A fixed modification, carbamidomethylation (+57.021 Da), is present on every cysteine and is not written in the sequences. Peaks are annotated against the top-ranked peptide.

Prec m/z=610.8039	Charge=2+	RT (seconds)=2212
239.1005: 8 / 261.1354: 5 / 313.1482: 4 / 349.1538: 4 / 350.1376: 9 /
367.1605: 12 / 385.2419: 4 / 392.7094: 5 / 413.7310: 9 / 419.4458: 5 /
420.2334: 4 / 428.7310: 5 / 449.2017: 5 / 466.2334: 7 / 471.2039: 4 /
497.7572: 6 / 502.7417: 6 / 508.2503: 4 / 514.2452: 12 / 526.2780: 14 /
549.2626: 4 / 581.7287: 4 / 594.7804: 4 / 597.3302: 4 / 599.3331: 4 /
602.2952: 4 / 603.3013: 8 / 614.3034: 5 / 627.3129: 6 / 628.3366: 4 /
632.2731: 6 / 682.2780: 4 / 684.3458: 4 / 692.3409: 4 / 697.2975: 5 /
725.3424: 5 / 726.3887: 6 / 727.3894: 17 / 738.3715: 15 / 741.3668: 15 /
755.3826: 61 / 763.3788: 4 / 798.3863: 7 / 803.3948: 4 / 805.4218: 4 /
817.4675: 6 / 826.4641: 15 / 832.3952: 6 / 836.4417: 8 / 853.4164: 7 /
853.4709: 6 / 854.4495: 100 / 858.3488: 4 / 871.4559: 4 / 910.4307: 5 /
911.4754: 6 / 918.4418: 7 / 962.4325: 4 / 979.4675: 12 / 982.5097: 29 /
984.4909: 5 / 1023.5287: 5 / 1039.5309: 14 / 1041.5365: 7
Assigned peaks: y2 at 239.1005, y3-NH3 at 350.1376, y3 at 367.1605, y4-NH3 at 449.2017, y4 at 466.2334, b4 at 526.2780, prec-NH3(2+) at 602.2952, b6 at 684.3458, a7 at 727.3894, b7 at 755.3826, y8 at 832.3952, b8-H2O at 836.4417, b8 at 854.4495, y9-NH3 at 962.4325, y9 at 979.4675, b9 at 982.5097, b10 at 1039.5309
Candidate: LQFHTGAVQGY (very strong, 99%)
Modified residues: none; Error: -4.4 ppm; Source protein: Tensin-3 (TNS3, Q68CZ2); Protein's organism: Homo sapiens; Neutral mass: 1219.593 Da

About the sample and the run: Derived from Homo sapiens. Recorded for this sample: material: esophagogastric junction tissue. Enzyme: trypsin. MS/MS acquired on autoflex.